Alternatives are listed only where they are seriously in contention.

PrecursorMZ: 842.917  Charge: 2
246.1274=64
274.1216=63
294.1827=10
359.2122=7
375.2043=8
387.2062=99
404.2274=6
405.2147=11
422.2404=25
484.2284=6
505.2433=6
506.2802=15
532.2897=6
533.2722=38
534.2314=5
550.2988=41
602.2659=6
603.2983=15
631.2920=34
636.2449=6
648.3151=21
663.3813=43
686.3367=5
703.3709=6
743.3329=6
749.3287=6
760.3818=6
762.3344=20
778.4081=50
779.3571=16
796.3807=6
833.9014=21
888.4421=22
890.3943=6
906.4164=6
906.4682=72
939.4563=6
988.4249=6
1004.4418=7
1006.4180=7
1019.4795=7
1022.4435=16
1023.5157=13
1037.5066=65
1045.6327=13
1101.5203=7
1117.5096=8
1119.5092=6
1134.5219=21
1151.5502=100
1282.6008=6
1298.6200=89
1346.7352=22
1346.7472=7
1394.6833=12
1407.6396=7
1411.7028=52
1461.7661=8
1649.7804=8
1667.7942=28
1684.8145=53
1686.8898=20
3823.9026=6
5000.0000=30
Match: C[Carbamidomethyl]LLFNMQDIQQFK, 99%
Monoisotopic mass: 1683.8113 Da
Explained intensity: 76%
Bonds covered: 10 of 12
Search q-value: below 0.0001
Order not shown by the fragments: C1-L2, F12-K13
Labelled peaks:
y2: 294.1827
y3: 422.2404
y4: 550.2988
y5: 663.3813
y6: 778.4081
y7: 906.4682
y8: 1037.5066
y9: 1151.5502
y10: 1298.6200
y11: 1411.7028
b2: 274.1216
b3: 387.2062
b5: 648.3151
b6: 779.3571
b8: 1022.4435
y3-H2O: 404.2274
y3-NH3: 405.2147
y4-H2O: 532.2897
y4-NH3: 533.2722
y9-NH3: 1134.5219
y11-NH3: 1394.6833
b5-NH3: 631.2920
b6-NH3: 762.3344
b7-NH3: 890.3943
b9-H2O: 1117.5096
a2: 246.1274
a3: 359.2122
prec-H2O(2+): 833.9014
prec: 1684.8145
internal LFN: 375.2043

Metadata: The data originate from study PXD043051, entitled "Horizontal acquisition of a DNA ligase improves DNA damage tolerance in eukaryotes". The biological source of the sample is Adineta vaga. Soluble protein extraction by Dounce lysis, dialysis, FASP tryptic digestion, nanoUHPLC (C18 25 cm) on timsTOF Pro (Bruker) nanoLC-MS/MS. Sample details: material: whole animal soluble protein extract. Enzyme used for proteolysis: trypsin. MS used: timsTOF Pro.